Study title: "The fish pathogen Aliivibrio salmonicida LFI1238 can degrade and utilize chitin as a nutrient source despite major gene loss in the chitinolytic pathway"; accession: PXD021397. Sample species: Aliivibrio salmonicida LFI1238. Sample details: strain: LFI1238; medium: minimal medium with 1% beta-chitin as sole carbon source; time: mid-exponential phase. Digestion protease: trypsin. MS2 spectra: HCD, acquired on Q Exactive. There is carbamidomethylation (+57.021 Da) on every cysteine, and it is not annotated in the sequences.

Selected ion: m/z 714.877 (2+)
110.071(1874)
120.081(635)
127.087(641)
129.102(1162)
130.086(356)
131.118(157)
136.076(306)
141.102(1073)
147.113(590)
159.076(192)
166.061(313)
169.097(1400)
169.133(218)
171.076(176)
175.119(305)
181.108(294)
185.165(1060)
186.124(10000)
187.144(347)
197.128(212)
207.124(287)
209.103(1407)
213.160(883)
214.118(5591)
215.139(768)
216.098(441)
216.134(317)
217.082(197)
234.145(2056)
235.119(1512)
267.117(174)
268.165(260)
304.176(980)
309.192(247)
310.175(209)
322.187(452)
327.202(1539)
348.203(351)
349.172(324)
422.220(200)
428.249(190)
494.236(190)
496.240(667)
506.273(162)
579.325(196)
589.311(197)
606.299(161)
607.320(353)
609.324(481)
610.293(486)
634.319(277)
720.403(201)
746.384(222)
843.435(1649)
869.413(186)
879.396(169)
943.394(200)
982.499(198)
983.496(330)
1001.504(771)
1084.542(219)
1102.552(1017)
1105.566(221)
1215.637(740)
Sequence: NVLTGTPHIFDSK
Posterior probability: 99%
PTMs: none
Formula: C64H101N17O20
Explained intensity: 77%
Observed mass: 1427.739 Da
Assignments:
ion	m/z
imm(H)	110.07
imm(F)	120.08
y1-H2O	129.10
y1-NH3	130.09
y1	147.11
int TG	159.08
int VL-CO	185.17
a2	186.12
int LT-CO	187.14
int LT-H2O	197.13
int PH-CO	207.12
int VL	213.16
b2	214.12
int LT	215.14
y2-H2O	216.13
y2	234.15
int PH	235.12
b3-H2O	309.19
b3-NH3	310.18
b3	327.20
int PHI	348.20
y3	349.17
y7++	422.22
b4	428.25
y4	496.24
y5	609.32
int PHIFD	610.29
y6	746.38
y7	843.44
y9-H2O	983.50
y9	1001.50
y10-H2O	1084.54
y10	1102.55
y11	1215.64